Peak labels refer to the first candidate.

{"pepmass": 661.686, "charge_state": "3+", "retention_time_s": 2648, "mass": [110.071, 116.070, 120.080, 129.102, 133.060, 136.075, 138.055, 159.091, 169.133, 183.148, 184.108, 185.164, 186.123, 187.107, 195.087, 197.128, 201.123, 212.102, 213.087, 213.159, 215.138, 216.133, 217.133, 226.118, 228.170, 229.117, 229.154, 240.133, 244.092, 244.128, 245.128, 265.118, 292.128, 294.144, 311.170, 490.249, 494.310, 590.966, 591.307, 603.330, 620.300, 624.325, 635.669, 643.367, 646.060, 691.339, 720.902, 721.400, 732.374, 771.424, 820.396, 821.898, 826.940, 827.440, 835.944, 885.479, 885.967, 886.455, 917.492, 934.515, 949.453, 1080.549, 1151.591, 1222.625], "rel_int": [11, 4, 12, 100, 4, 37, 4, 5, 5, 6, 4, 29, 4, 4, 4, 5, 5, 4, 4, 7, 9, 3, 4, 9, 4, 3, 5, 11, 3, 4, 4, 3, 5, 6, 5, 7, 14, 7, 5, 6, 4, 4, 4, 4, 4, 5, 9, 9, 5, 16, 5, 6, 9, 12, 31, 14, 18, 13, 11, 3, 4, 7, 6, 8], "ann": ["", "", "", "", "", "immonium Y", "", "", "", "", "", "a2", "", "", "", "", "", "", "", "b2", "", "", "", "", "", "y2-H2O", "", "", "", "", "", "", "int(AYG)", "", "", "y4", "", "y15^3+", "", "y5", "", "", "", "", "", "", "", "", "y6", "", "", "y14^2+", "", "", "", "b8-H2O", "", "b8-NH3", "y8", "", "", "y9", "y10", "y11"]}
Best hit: IVKEYQAAYGKELKDDL - 0.99
Chemical formula: C90H143N21O29
Intensity explained: 29%
Bonds covered: 9 of 16
Protein match: Annexin A3 (ANXA3, P12429)
Organism: Homo sapiens
Precursor neutral mass: 1982.036 Da
Residues whose order the peaks leave open: I1-V2, E4-Q6, G10-K11, K14-L17

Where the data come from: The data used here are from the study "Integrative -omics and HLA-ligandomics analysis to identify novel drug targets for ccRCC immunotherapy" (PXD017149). Sample origin: Homo sapiens. Sample details: material: tumor tissue; clinical group: clear cell renal cell carcinoma; extract: HLA class II peptides (Tü39 and L243 immunoprecipitation). Digestion: none; peptides measured without protease treatment. Spectra were acquired by HCD fragmentation; the instrument was LTQ Orbitrap.